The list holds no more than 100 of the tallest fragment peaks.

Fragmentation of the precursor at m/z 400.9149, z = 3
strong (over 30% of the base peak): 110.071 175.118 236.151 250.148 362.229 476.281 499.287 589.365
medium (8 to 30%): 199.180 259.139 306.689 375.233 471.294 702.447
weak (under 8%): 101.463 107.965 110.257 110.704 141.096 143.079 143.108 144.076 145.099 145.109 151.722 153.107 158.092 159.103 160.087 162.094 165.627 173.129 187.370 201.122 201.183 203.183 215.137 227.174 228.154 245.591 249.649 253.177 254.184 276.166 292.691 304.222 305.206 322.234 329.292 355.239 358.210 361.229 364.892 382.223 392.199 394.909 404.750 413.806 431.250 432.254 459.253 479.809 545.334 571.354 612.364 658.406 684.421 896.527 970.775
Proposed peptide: [iTRAQ8plex]-GHLLTVTR (prob. 0.99)
Elemental formula: C46[13C]7H93N16[15N]O14 | Theoretical neutral mass: 1199.7293 Da | Matched intensity: 82% | Backbone bonds with an ion: 7 of 7 | Observed mass: 1199.723 Da | Order not shown by the fragments: none
Peak identities: 110.071 = immonium H, 158.092 = y1-NH3, 173.129 = internal TV-CO, 175.118 = y1, 199.180 = internal LL-CO, 201.122 = internal TV, 215.137 = internal LT, 227.174 = internal LL, 250.148 = b2 2+, 259.139 = y2-NH3, 276.166 = y2, 305.206 = intact tag, 306.689 = b3 2+, 358.210 = y3-NH3, 362.229 = b1, 375.233 = y3, 394.909 = prec-H2O 3+, 404.750 = b5-H2O 2+, 459.253 = y4-NH3, 471.294 = a2, 476.281 = y4, 499.287 = b2, 571.354 = y5-H2O, 589.365 = y5, 612.364 = b3, 684.421 = y6-H2O, 702.447 = y6

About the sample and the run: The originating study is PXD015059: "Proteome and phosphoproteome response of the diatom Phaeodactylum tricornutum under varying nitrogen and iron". Source organism: Phaeodactylum tricornutum. Recorded for this sample: material: cells; fraction: fraction 2. Mass spectrometer: LTQ Orbitrap Velos.